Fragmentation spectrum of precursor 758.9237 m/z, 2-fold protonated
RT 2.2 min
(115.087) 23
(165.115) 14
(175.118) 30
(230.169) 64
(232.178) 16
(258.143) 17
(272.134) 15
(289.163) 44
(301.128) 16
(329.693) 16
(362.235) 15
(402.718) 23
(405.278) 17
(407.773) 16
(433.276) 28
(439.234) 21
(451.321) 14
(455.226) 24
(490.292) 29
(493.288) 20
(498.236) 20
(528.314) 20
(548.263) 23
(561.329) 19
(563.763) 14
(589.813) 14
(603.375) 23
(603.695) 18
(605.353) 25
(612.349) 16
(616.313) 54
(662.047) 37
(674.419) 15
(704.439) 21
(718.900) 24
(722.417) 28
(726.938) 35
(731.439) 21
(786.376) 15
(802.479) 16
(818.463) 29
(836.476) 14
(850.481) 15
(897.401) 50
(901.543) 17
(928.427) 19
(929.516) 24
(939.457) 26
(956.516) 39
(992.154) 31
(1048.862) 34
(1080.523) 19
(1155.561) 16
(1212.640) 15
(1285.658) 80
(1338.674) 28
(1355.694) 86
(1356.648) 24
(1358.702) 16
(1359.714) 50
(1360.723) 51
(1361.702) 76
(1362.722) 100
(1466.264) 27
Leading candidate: [TMTpro]-QQLQVTPENR, probability 99%
Molecular formula: C58[13C]7H110N18[15N]2O21; Source protein: BTB/POZ domain-containing protein 2 (BTBD2, Q9BX70); Taxon: Homo sapiens
Marked peaks: 175.118 (y1) | 272.134 (y2-NH3) | 289.163 (y2) | 405.278 (a1) | 433.276 (b1) | 498.236 (y4-NH3) | 561.329 (b2) | 616.313 (y5) | 674.419 (b3) | 802.479 (b4) | 901.543 (b5) | 956.516 (y8)

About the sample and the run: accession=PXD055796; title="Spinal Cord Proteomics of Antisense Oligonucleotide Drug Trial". Sample origin: Homo sapiens. The enzyme used for digestion was trypsin. Acquired on Orbitrap Astral with HCD.